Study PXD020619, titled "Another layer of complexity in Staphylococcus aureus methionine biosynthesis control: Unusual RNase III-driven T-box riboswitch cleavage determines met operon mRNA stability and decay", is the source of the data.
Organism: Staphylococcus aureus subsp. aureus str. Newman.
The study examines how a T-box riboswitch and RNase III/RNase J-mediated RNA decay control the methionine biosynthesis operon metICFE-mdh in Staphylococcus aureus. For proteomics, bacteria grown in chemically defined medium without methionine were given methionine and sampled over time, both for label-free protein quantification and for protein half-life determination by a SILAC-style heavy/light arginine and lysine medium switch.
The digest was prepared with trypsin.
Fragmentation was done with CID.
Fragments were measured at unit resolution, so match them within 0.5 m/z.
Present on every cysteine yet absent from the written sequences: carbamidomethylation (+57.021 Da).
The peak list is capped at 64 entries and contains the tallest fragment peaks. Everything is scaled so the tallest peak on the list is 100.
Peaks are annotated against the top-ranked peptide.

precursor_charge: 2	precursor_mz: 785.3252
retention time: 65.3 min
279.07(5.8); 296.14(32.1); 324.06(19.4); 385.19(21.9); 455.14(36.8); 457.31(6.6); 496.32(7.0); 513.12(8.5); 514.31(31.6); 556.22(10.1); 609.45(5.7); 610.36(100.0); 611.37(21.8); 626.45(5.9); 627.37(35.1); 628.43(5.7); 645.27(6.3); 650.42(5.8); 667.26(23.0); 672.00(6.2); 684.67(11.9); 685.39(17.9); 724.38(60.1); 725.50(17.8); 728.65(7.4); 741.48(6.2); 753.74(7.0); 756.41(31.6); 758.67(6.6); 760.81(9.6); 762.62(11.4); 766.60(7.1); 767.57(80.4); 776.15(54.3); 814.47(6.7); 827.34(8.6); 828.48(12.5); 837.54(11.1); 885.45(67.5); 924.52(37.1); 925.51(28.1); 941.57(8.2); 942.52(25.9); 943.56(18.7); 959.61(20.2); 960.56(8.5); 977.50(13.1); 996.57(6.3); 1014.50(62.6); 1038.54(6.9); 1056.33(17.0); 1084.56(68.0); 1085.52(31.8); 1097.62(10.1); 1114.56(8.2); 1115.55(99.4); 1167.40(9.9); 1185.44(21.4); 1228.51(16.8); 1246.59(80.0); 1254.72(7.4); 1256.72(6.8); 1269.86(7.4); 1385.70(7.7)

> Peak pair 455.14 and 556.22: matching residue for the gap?
The separation is 101.08, consistent with threonine (T) at residue mass 101.05.

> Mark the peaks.
296.14 -> a2+ | 324.06 -> b2+ | 385.19 -> y3+ | 455.14 -> b3+ | 496.32 -> y4-H2O+ | 514.31 -> y4+ | 556.22 -> b4+ | 609.45 -> y5-H2O+ | 610.36 -> y5-NH3+ | 611.37 -> y5-NH3+ iso1 | 627.37 -> y5+ | 628.43 -> y5+ iso1 | 667.26 -> b5-H2O+ | 685.39 -> b5+ | 756.41 -> y6+ | 776.15 -> parent-H2O++ | 814.47 -> b6+ | 885.45 -> y7+ | 996.57 -> y8-H2O+ | 1014.50 -> y8+ | 1038.54 -> b8-H2O+ | 1056.33 -> b8+ | 1097.62 -> y9-H2O+ | 1115.55 -> y9+ | 1167.40 -> b9-H2O+ | 1185.44 -> b9+ | 1228.51 -> a10+ or y10-H2O+ | 1246.59 -> y10+ | 1385.70 -> b11+

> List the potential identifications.
CYMTEEELEAER(+10)
How sure: 99%